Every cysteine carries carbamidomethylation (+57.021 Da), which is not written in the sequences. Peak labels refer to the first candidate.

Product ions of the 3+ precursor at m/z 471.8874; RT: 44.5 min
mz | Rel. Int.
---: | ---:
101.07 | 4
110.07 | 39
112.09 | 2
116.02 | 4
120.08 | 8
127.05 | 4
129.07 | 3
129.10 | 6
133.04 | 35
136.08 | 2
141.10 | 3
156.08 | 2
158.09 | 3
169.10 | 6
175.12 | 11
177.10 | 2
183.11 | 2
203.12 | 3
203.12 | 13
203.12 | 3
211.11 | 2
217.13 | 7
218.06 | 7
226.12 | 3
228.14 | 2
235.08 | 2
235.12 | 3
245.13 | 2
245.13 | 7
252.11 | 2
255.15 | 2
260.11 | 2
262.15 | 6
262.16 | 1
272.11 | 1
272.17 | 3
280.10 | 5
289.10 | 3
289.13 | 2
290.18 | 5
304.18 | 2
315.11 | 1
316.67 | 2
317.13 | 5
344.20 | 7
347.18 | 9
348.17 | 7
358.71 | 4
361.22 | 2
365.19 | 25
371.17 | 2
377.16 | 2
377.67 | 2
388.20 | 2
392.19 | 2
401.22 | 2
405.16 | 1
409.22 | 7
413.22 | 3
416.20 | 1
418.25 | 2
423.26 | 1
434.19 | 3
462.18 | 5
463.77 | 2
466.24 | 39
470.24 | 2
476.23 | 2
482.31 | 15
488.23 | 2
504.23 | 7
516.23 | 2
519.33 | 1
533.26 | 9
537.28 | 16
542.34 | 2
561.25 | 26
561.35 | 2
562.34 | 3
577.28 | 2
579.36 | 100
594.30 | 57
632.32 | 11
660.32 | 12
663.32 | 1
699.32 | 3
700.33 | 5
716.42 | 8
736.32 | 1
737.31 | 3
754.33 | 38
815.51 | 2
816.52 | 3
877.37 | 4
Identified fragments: 175.12 [y1 +R], 262.15 [y2 +S], 409.22 [y3 +F], 466.24 [y4 +G], 537.28 [y5 +A], 594.30 [y6 +G], 754.33 [y7 +C], 377.67 [y7^2+], 245.13 [b2 +PF], 344.20 [b3 +V], 504.23 [b4 +C], 561.25 [b5 +G], 660.32 [b6 +V], 877.37 [b8 +CG], 158.09 [y1-NH3], 245.13 [y2-NH3], 392.19 [y3-NH3], 577.28 [y6-NH3], 736.32 [y7-H2O], 737.31 [y7-NH3], 217.13 [a2], 476.23 [a4], 533.26 [a5], 632.32 [a6], 289.10 [int(CGA)], 317.13 [int(VCG)], 416.20 [int(VCGV)], 112.09 [R-NH3 immonium], 120.08 [F immonium], 133.04 [C(cam) immonium]
Call: PFVCGVCGAGFSR (very high)
Mods: only the fixed ones; Formula: C61H92N18O17S2; Monoisotopic mass: 1412.6329 Da; Mass error: +5.3 ppm; Share of listed intensity explained: 48%; Bonds covered: 11 of 12; Organism: Homo sapiens; Stretches of unproven order: P1-F2

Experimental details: The sample comes from Homo sapiens. The sample: strain: U2OS; material: cells; method: Q Exactive HF; fraction: F4. The protease used was trypsin. Ion dissociation was performed by HCD.